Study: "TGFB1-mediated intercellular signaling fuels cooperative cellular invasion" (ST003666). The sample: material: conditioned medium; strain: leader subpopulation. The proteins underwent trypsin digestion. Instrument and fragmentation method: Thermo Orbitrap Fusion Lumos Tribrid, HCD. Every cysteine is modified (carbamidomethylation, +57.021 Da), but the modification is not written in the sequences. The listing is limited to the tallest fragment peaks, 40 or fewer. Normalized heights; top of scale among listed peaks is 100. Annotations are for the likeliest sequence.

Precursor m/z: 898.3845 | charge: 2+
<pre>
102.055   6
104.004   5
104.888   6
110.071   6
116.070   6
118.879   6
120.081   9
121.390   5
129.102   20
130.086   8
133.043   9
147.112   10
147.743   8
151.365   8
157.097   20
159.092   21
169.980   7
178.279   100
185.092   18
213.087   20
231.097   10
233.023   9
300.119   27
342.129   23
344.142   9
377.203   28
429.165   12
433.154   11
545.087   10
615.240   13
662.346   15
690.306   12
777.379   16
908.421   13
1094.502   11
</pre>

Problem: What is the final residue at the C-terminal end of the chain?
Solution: K, lysine.

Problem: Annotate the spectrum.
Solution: y1 147.112, y3 377.203, y5 662.346, y6 777.379, y7 908.421, y8 1094.502, b2 185.092, b3 300.119, b4 429.165, y1-H2O 129.102, y1-NH3 130.086, a2 157.097, internal PDE 342.129, internal WMD 433.154, Imm-E 102.055, Imm-C(cam) 133.043, Imm-W 159.092

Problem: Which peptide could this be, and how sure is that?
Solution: SPDECLWMDWVTEK
Confidence in the match: almost certain, 99%
Alternative assignments: none

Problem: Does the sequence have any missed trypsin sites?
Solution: The peptide contains none.

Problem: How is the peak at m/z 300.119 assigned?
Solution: Peak at m/z 300.119, assigned b3: the first 3 residues (SPD), charge 1+.

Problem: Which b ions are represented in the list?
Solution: b2, b3 and b4.

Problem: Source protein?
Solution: Metalloproteinase inhibitor 2 (TIMP2, P16035), residues 168 to 181.